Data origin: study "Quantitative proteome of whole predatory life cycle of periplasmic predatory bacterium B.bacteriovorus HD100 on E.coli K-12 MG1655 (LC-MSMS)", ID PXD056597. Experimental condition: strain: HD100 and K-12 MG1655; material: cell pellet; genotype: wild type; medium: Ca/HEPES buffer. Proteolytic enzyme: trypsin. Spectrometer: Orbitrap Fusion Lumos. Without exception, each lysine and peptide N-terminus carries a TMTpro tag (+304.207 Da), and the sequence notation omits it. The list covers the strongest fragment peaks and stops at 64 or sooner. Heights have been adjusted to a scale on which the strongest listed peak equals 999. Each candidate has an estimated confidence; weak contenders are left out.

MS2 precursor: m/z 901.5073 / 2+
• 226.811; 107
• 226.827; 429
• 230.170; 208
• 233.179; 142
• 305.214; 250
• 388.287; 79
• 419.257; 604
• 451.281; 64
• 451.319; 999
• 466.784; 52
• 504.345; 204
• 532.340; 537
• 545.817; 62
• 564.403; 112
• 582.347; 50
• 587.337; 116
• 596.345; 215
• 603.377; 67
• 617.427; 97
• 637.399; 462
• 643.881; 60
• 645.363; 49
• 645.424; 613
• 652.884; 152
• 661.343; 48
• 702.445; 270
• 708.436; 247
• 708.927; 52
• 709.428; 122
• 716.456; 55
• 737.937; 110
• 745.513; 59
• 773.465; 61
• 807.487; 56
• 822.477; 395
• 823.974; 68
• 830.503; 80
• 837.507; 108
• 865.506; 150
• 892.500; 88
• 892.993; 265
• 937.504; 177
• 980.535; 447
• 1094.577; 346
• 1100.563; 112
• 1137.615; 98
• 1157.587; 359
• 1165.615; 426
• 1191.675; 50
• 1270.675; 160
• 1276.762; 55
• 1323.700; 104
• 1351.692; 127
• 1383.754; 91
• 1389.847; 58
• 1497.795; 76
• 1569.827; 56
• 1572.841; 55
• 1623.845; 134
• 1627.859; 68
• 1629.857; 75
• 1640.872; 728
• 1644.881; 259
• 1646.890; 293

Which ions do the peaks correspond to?
451.319: y1; 637.399: y2; 708.436: y3; 822.477: y4; 937.504: y5; 1100.563: y6; 1157.587: y7; 1270.675: y8; 1383.754: y9; 419.257: b1; 532.340: b2; 645.424: b3; 702.445: b4; 865.506: b5; 980.535: b6; 1094.577: b7; 1165.615: b8; 1351.692: b9; 504.345: a2; 617.427: a3; 1137.615: a8; 1323.700: a9; 892.500: parent-H2O++; 892.993: parent-NH3++; 305.214: intact tag

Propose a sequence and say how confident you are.
NLLGYDNAWK, 0.99

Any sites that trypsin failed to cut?
No missed sites.